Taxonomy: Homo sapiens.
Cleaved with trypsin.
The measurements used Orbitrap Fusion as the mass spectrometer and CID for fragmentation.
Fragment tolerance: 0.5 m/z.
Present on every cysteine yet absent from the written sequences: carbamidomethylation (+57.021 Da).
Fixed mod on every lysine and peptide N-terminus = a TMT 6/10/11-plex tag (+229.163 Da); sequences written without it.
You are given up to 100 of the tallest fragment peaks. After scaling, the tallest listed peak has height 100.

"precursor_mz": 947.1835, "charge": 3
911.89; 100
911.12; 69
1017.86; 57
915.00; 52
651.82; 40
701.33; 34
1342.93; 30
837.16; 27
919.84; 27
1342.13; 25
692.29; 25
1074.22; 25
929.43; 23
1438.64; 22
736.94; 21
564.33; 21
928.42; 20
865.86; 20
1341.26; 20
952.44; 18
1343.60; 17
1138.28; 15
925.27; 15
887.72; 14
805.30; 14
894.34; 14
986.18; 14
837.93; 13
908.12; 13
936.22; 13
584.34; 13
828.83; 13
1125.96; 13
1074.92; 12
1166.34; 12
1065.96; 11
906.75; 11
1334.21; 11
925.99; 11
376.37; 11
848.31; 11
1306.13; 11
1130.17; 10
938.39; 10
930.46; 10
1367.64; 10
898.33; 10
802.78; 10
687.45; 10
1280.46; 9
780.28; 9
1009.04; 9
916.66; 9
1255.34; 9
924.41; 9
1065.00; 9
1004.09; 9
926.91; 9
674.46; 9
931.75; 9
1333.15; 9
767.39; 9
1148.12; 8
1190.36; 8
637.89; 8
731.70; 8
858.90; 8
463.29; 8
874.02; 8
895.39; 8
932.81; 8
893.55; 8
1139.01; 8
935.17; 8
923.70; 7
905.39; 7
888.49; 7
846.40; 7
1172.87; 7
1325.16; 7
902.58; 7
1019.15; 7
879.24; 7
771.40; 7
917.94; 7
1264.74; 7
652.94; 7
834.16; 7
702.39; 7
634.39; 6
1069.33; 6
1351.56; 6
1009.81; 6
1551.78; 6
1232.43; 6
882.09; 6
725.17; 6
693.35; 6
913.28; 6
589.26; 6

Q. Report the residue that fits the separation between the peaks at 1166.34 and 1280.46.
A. Taking the difference yields 114.12, in agreement with asparagine (N), residue mass 114.04.

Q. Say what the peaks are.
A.
376.37	y1
463.29	y2
564.33	y3
692.29	y4
805.30	y5
1166.34	y8
1280.46	y9
1367.64	y10
1438.64	y11
834.16	y13 2+
1125.96	y16 2+
1255.34	y18 2+
589.26	b3
651.82	b7 2+
701.33	b8 2+
736.94	b9 2+
780.28	b10 2+
952.44	b13 2+
1017.86	b14 2+
1074.92	b15 2+
1232.43	b18 2+
771.40	b10-H2O 2+
1009.04	b14-H2O 2+
837.16	y18 3+ or b11 2+
693.35	y4 isotope

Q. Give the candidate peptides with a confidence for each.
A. TEELNKEVASNTEMIQTSK
Confidence: firm, 99%